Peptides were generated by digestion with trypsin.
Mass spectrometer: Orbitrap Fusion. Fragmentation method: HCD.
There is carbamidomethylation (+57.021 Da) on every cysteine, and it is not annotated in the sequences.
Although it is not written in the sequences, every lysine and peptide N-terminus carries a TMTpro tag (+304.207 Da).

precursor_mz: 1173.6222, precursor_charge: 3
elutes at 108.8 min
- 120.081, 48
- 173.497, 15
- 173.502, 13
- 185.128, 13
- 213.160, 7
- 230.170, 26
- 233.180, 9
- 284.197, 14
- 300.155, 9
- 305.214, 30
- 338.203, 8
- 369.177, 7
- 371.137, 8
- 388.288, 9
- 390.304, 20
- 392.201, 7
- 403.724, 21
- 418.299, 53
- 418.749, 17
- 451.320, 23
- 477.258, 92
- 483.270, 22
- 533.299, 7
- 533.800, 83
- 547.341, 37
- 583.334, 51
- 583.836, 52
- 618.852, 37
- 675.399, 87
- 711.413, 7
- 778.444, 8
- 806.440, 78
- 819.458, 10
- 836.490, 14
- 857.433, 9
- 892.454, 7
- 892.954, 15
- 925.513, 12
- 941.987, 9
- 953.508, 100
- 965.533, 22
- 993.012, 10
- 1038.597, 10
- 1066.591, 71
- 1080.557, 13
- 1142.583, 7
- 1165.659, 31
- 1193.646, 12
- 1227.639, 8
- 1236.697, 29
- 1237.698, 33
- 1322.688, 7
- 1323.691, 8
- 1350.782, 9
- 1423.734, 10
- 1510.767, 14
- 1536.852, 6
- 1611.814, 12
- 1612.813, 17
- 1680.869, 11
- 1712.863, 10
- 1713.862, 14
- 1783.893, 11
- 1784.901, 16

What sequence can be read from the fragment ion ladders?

The precursor m/z of 1173.6222 at charge 3+ translates to a neutral mass of 3517.845 Da.

y series, read from the C-terminus, beginning at water plus a proton (19.018):
y1 451.320: +432.302 = K(+304.21)
y? 836.490: +385.170 = a stretch of undetermined residues
y? 965.533: +129.043 = E
y? 1080.557: +115.024 = D
y? 1193.646: +113.089 = L/I
y? 1322.688: +129.042 = E
y? 1423.734: +101.046 = T
y? 1510.767: +87.033 = S
y? 1611.814: +101.047 = T
y? 1712.863: +101.049 = T
y? 1783.893: +71.030 = A
MH+ - last y ion: 1734.96 = a stretch of undetermined residues

Starting from a proton (1.007), the b series reads from the N-terminus:
b1 418.299: +417.292 = L/I with the terminal +304.21
b2 547.341: +129.042 = E
b3 675.399: +128.058 = Q
b4 806.440: +131.041 = M
b5 953.508: +147.068 = F
b6 1066.591: +113.083 = L/I
b7 1165.659: +99.068 = V
b8 1236.697: +71.038 = A

The complement of y 1783.893 lies 499.27 from b 1236.697: a stretch of undetermined residues

Result: LEQMFLVA(499.27 Da)ATTSTELDE(385.170 Da)K, incomplete where a mass is shown. Read L as L or I.

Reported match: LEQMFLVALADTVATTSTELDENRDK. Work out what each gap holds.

LADTV weighs 499.264, for the gap of 499.27.
NRD weighs 385.171, for the gap of 385.170.
Whole peptide: calculated 3517.847 Da, measured 3517.845.

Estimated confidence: 99%
Fragment matches: {"120.081": "Imm-F", "185.128": "int. AL", "213.160": "int. LV", "284.197": "int. LVA", "300.155": "int. LAD", "305.214": "intact tag", "390.304": "a1", "392.201": "int. MFL", "418.299": "b1", "418.749": "y4++", "451.320": "y1", "483.270": "y5++", "547.341": "b2", "675.399": "b3", "778.444": "a4", "806.440": "b4", "819.458": "y4-NH3", "836.490": "y4", "892.454": "y13++", "925.513": "a5", "941.987": "y14++", "953.508": "b5", "965.533": "y5", "1038.597": "a6", "1066.591": "b6", "1080.557": "y6", "1165.659": "b7", "1193.646": "y7", "1236.697": "b8", "1237.698": "b8 isotope", "1322.688": "y8", "1323.691": "y8 isotope", "1423.734": "y9", "1510.767": "y10", "1611.814": "y11", "1612.813": "y11 isotope", "1712.863": "y12", "1713.862": "y12 isotope", "1783.893": "y13", "1784.901": "y13 isotope"}